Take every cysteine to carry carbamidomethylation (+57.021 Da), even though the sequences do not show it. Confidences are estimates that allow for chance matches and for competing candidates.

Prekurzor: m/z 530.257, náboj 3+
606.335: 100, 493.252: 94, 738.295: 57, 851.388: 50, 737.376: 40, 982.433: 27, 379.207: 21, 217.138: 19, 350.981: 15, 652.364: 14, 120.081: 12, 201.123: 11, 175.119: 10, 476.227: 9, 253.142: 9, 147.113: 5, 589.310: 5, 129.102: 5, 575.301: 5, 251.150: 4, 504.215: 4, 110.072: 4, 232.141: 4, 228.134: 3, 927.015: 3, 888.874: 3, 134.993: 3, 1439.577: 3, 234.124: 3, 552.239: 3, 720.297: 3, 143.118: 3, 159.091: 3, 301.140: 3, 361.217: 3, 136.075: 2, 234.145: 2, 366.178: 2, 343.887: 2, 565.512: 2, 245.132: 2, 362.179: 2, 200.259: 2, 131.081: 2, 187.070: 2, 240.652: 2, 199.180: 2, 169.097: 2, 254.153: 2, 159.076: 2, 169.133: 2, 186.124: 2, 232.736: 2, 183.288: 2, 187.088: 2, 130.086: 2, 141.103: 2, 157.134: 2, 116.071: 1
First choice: IHDGEADIMINFGR with an M+1 precursor (0.90)
Modifications: none | Intensity explained: 69% | Backbone bonds with an ion: 9 of 13
Peak assignments: {"175.119": "y1", "232.141": "y2", "379.207": "y3", "493.252": "y4", "606.335": "y5", "737.376": "y6", "251.150": "b2", "366.178": "b3", "552.239": "b5", "851.388": "b8", "982.433": "b9", "362.179": "y3-NH3", "476.227": "y4-NH3", "589.310": "y5-NH3", "720.297": "b7-H2O", "159.076": "int GE-CO", "187.070": "int GE", "217.138": "int IM-CO", "228.134": "int IN", "245.132": "int IM", "110.072": "immonium H", "120.081": "immonium F"}

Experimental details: Taxon: Homo sapiens. The protease here was trypsin. Frag. method: HCD.